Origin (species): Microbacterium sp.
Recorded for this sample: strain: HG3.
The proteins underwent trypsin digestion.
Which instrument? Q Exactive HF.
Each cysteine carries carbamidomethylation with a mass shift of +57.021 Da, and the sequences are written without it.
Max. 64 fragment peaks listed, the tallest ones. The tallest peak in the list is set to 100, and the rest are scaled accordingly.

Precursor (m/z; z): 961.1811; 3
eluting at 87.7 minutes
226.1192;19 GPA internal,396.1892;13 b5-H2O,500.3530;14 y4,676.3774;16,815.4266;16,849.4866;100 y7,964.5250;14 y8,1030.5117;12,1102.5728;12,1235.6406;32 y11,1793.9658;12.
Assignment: STGPAPVALGTHPFVTIGDVDPHDLVLR
Conf.: 0.60